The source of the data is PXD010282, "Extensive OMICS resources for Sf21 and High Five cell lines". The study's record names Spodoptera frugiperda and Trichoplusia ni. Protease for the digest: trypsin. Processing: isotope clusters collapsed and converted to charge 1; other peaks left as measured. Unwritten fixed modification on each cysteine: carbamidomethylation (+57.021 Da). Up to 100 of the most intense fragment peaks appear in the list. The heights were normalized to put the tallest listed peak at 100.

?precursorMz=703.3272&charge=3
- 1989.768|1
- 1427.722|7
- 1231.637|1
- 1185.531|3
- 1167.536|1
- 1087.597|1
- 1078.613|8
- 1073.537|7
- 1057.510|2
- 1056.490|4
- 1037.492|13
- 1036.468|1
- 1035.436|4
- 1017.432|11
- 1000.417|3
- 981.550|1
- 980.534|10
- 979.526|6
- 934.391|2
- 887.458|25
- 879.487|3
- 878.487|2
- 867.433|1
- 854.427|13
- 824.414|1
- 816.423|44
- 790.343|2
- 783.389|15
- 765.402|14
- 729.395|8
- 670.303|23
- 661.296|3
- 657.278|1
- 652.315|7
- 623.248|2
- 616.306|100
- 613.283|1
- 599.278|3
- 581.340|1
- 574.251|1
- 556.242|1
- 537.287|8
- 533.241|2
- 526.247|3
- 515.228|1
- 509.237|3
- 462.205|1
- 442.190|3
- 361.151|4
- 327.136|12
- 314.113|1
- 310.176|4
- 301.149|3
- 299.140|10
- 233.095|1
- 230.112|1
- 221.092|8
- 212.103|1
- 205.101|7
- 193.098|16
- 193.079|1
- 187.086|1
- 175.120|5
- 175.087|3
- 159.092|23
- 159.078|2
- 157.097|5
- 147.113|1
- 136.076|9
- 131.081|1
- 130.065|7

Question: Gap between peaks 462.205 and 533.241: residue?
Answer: The separation is 71.036, consistent with alanine (A) at residue mass 71.037.

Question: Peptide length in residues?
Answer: Peptide length = 19 residues.

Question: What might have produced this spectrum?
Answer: TMQTAQESGTWASLPSQER, very strong

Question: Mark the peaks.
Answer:
* 131.081 = int. GT-28
* 159.078 = int. GT
* 159.092 = immonium W
* 175.120 = y1
* 205.101 = a2
* 212.103 = int. QT-18
* 230.112 = int. QT
* 233.095 = b2
* 301.149 = int. QTA
* 361.151 = b3
* 462.205 = b4
* 515.228 = b5-18
* 533.241 = b5
* 599.278 = y5-17
* 616.306 = y5
* 661.296 = b6
* 729.395 = y6
* 790.343 = b7
* 816.423 = y7
* 887.458 = y8
* 934.391 = b9
* 1017.432 = b10-18
* 1035.436 = b10
* 1073.537 = y9